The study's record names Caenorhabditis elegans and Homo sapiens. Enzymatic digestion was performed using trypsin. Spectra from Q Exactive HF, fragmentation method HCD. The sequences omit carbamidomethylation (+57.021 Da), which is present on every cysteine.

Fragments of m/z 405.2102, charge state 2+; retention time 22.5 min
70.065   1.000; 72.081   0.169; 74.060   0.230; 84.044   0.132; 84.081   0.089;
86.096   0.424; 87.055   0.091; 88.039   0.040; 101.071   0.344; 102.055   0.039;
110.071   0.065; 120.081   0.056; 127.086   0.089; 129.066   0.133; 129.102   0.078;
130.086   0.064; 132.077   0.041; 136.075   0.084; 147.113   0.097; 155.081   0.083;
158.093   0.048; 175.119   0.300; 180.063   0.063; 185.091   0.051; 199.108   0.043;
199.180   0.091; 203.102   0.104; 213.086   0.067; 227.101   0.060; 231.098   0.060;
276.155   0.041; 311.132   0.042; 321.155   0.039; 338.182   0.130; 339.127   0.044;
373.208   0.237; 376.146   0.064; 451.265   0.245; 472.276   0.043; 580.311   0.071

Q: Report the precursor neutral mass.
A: Computed: 808.406 Da. Method: (m/z − 1.00728) × 2.

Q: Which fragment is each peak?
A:
- y1 +R, 175.12
- y2 +Y, 338.18
- y3 +L, 451.27
- y4 +E, 580.31
- b2 +GA, 129.07
- y1-NH3, 158.09
- y2-NH3, 321.16
- a2, 101.07
- T immonium, 74.06
- E-H2O immonium, 84.04
- L/I immonium, 86.10
- E immonium, 102.06
- Y immonium, 136.08

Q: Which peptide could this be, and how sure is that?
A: GATELYR - 98%

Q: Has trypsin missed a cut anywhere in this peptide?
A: Zero.